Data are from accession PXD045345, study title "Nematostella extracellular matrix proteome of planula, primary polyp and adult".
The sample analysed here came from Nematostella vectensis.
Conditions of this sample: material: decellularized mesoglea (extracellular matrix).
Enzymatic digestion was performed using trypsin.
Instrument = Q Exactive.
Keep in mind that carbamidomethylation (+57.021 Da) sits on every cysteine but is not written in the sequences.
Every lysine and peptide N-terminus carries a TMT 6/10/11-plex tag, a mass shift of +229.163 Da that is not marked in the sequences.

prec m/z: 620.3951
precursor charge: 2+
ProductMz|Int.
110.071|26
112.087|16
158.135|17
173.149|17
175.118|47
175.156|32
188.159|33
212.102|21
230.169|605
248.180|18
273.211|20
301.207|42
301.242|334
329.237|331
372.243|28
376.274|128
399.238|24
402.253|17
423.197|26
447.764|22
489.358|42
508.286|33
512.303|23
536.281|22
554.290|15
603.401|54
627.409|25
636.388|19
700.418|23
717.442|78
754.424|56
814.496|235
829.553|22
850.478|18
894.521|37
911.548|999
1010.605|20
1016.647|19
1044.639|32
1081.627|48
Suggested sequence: VPPNNLK
Confidence: 99%
Mods: only the fixed ones; Calculated mass: 1238.7753 Da; Mass error: +0.3 ppm; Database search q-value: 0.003; Source protein: Uncharacterized protein (NEMVEDRAFT_v1g198667, A7RL30); Protein positions: 1411-1417; Observed mass: 1238.776 Da
Annotated peaks: 212.102 PN internal | 230.169 whole tag | 301.242 a_1 | 329.237 b_1 | 376.274 y_1 | 399.238 y_5-NH3 2+ | 423.197 PPNN internal | 447.764 y_6-NH3 2+ | 489.358 y_2 | 536.281 PPNNL internal | 603.401 y_3 | 700.418 y_4-NH3 | 717.442 y_4 | 814.496 y_5 | 894.521 y_6-NH3 | 911.548 y_6